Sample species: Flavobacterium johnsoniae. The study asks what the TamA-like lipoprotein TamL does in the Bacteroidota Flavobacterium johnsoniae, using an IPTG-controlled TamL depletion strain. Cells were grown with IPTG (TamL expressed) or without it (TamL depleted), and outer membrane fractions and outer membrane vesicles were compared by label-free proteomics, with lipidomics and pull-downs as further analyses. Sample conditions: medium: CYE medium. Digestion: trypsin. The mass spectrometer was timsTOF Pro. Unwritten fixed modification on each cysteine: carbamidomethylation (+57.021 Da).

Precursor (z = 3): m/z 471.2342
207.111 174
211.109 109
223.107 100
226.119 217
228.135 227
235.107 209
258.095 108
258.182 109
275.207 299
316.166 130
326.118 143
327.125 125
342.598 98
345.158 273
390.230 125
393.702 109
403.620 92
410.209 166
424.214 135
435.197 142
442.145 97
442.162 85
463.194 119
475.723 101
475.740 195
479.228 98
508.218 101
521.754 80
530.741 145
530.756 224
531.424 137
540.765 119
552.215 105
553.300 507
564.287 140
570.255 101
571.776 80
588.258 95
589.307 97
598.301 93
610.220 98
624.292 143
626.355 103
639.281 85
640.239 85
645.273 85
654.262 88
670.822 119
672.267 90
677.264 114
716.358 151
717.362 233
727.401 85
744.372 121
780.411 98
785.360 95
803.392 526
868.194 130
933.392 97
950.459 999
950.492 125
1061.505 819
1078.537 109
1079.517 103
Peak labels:
ion	m/z
y2+	275.21
y3+	390.23
y4+	553.30
y5+	716.36
y6+	803.39
y7+	950.46
y7++	475.74
y8+	1078.54
y9++	589.31
y10++	670.82
b2+	235.11
y2-NH3+	258.18
y8-NH3+	1061.51
y8-H2O++	530.76
b3-H2O+	316.17
b10-H2O++	624.29
a2+	207.11
VQ internal	228.14
YYD internal	442.16
YYDK internal	570.26
Proposed sequence: AYVQFSYYDKK (0.99)
Modified residues: none; Calculated mass: 1410.6820 Da; Error: -0.8 ppm; Share of listed intensity explained: 51%; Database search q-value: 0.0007; Protein: Outer membrane receptor proteins, mostly Fe transport (SAMN05444388_101690, A0A1M5H4G5); Protein positions: 793-803; Precursor neutral mass: 1410.681 Da; Peptide ends: one end was not made by the enzyme; Order not fixed by the main ion series: none